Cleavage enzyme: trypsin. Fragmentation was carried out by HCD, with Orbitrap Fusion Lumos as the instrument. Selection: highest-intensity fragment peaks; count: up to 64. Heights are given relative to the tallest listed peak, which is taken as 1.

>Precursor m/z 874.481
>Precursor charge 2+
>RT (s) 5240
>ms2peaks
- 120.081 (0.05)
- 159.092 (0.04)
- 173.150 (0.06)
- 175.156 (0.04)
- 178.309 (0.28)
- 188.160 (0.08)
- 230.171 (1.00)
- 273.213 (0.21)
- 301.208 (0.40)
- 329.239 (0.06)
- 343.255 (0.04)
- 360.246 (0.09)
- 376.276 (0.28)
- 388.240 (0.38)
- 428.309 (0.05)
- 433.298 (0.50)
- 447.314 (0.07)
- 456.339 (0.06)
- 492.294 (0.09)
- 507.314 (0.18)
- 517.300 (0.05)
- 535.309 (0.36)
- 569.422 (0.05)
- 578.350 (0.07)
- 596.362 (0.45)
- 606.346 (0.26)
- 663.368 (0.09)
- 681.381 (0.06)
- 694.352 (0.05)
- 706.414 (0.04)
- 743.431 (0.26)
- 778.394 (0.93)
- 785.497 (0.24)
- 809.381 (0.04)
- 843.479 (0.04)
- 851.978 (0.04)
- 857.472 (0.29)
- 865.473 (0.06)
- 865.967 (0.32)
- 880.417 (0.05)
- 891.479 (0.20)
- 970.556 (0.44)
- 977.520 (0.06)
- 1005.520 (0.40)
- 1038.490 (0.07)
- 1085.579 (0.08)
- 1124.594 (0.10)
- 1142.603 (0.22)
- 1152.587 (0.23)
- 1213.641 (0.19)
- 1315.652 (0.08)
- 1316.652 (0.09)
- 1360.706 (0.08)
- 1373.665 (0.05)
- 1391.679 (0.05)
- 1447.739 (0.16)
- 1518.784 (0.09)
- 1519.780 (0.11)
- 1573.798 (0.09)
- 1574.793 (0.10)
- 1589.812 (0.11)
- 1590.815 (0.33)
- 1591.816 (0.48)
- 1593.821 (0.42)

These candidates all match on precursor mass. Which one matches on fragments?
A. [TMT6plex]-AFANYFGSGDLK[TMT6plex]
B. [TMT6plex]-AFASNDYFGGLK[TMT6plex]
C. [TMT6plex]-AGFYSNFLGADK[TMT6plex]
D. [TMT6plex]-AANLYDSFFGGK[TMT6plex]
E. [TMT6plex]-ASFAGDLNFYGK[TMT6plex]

E
How many b and y ions does each candidate match? 3 for A, 5 for B, 3 for C, 5 for D and 21 for E.

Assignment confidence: 90%
Peak annotations:
ion	m/z
tag ion	230.171
b6	778.394
y2	433.298
y3	596.362
y6	970.556
b1	301.208
b8	1005.520
b2	388.240
b3	535.309
precursor-NH3²⁺	865.967
y5	857.472
y1	376.276
b4	606.346
y4	743.431
b9	1152.587
y8	1142.603
a1	273.213
b7	891.479
y9	1213.641
a3	507.314
y11	1447.739
y8-H2O	1124.594
b5	663.368
b10 M+1	1316.652
a2	360.246
y7	1085.579
b10	1315.652
y10	1360.706
y3-H2O	578.350
a8	977.520
precursor-H2O²⁺	865.473
imm(F)	120.081
b3-H2O	517.300
Apparently also in the isolation window: [TMT6plex]-ILITDPNNSADSDSAADSDGFLR (3+, m/z 875.10): b2 456.339, y4 492.294, b3 569.422, y6 694.352, b5 785.497, y7 809.381, y8 880.417, y10 1038.490